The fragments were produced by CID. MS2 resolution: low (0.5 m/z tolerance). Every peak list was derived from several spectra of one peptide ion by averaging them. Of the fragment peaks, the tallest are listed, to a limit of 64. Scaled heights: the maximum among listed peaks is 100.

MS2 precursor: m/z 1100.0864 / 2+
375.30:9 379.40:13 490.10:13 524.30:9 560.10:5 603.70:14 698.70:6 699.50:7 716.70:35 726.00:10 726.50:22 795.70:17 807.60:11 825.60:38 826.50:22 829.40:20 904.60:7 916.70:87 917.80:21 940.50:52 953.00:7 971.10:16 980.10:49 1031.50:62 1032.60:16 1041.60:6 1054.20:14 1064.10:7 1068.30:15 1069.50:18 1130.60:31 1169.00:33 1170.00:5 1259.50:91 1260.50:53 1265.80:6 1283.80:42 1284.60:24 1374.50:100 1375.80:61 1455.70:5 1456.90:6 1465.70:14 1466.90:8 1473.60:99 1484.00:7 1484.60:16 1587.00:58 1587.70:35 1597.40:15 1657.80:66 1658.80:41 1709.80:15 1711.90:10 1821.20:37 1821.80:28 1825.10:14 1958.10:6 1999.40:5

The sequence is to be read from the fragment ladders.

The precursor, m/z 1100.0864 with charge state 2+, has neutral mass 2198.158 Da.

Take water plus a proton (19.018) as the start and read the y series from the C-terminus:
y? 375.30: +356.28 = residues left unassigned
y? 490.10: +114.80 = D
y? 716.70: +226.60 = maybe L/I + L/I
y? 829.40: +112.70 = L/I
y? 916.70: +87.30 = S
y? 1031.50: +114.80 = D
y? 1130.60: +99.10 = V
y? 1259.50: +128.90 = E
y? 1374.50: +115.00 = D
y? 1473.60: +99.10 = V
y? 1587.00: +113.40 = L/I
y? 1657.80: +70.80 = A
y? 1821.20: +163.40 = Y
y? 1958.10: +136.90 = H
Subtract the last y ion from the whole peptide (MH+): 241.07 = a mass that would fit K/Q + L/I

b fragments, read from the N-terminus, starting with one proton (1.007):
b? 379.40: +378.39 = residues left unassigned
b? 726.50: +347.10 = residues left unassigned
b? 825.60: +99.10 = V
b? 940.50: +114.90 = D
b? 1069.50: +129.00 = E
b? 1283.80: +214.30 = a mass that would fit D + V, or L/I + T
b? 1484.00: +200.20 = a mass that would fit A + E, or C + P, or L/I + S, or T + V
b? 1709.80: +225.80 = a mass that would fit E + P, or L/I + L/I
b? 1825.10: +115.30 = D
The last b ion falls 356.05 short of MH+ minus water, which corresponds to residues left unassigned

These steps get as far as [gap 241.07]HYALVDEVDSL[gap 225.80]D[gap 356.28], leaving the gaps open. Mass does not tell L from I, so L stands for either.

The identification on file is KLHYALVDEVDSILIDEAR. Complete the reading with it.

241.07: KL, 241.179 by calculation
225.80: LI, 226.168 by calculation
356.28: EAR, 356.181 by calculation
Total: 2198.158 Da calculated, 2198.158 Da from the precursor.

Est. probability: 0.99
Interpreted peaks:
* 375.30 = y3
* 490.10 = y4
* 716.70 = y6
* 829.40 = y7
* 916.70 = y8
* 1031.50 = y9
* 1130.60 = y10
* 1259.50 = y11
* 1374.50 = y12
* 1473.60 = y13
* 1587.00 = y14
* 1657.80 = y15
* 1821.20 = y16
* 1958.10 = y17
* 379.40 = b3
* 726.50 = b6
* 825.60 = b7
* 940.50 = b8
* 1069.50 = b9
* 1283.80 = b11
* 1484.00 = b13
* 1709.80 = b15
* 1825.10 = b16
* 699.50 = y6-NH3
* 1456.90 = y13-NH3
* 524.30 = b4-H2O
* 807.60 = b7-H2O
* 1265.80 = b11-H2O
* 1465.70 = b13-H2O
* 1041.60 = a9
* 826.50 = b7+i
* 917.80 = y8+i
* 1032.60 = y9+i
* 1260.50 = y11+i
* 1658.80 = y15+i